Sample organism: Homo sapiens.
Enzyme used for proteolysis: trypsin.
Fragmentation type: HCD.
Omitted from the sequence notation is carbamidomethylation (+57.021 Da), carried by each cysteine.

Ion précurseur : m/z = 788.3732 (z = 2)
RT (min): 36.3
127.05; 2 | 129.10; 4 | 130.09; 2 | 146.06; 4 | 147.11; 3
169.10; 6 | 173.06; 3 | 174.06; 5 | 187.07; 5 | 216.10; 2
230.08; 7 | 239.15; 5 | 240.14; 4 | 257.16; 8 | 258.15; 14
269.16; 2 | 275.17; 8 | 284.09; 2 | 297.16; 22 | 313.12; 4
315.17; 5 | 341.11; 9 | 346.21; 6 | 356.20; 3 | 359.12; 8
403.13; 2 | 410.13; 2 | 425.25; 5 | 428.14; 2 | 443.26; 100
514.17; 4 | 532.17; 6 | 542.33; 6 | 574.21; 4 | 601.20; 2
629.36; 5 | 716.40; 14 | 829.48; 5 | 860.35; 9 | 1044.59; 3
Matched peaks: 147.11 is y1 | 275.17 is y2 | 346.21 is y3 | 443.26 is y4 | 542.33 is y5 | 629.36 is y6 | 716.40 is y7 | 829.48 is y8 | 1044.59 is y10 | 860.35 is b8 | 129.10 is y1-H2O | 130.09 is y1-NH3 | 257.16 is y2-H2O | 258.15 is y2-NH3 | 425.25 is y4-H2O | 514.17 is b5-H2O | 601.20 is b6-H2O | 169.10 is int PA | 187.07 is int GE | 216.10 is int SQ | 297.16 is int PAQ
Best match: [Carbamyl]-MGNGESQLSSVPAQK
Estimated confidence: fairly confident
PTMs: carbamylation on the N-terminus
Theoretical neutral mass: 1574.7359 Da
Mass error: -2.6 ppm
Explained intensity: 75%
Backbone bonds with an ion: 9 of 14
Neutral mass: 1574.732 Da